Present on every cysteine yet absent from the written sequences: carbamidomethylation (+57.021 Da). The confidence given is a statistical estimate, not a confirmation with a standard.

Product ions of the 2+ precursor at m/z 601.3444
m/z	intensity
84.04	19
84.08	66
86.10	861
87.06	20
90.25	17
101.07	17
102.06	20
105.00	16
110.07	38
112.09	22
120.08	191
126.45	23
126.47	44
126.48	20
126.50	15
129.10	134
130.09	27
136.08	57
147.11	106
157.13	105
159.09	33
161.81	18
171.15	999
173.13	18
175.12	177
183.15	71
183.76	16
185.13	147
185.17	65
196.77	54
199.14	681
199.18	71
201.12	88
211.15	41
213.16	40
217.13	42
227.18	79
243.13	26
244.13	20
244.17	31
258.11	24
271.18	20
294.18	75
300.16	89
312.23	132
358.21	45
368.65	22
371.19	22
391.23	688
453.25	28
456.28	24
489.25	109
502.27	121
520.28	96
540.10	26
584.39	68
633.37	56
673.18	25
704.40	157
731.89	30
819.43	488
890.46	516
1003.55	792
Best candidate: VVLADALEPFK 99%
PTMs: none
Formula: C57H92N12O16
Monoisotopic mass: 1200.6754 Da
Precursor error: -1.0 ppm
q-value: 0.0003
Observed mass: 1200.674 Da
Specificity: one end was not made by the enzyme
Residues the ladder does not order: none
Peaks accounted for:
84.04 → immonium E-H2O
84.08 → immonium K-NH3
86.10 → immonium L/I
102.06 → immonium E
120.08 → immonium F
129.10 → y1-H2O
130.09 → y1-NH3
147.11 → y1
157.13 → internal-LA-CO
171.15 → a2
185.13 → internal-LA
185.17 → internal-VL-CO
199.14 → b2
213.16 → internal-VL
243.13 → internal-LE
258.11 → internal-ADA
294.18 → y2
300.16 → internal-LAD
312.23 → b3
371.19 → internal-LADA
391.23 → y3
502.27 → y9^2
520.28 → y4
633.37 → y5
704.40 → y6
819.43 → y7
890.46 → y8
1003.55 → y9

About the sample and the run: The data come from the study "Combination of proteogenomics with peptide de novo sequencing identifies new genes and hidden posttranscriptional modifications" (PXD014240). Sample origin: Sordaria macrospora. Recorded for this sample: strain: R19027 (wild type); genotype: wild type; genome: PRJNA391581; material: mycelium; time: 7 days; medium: BMM liquid medium; method: trypsin digestion, pH 8. The digesting enzyme was trypsin.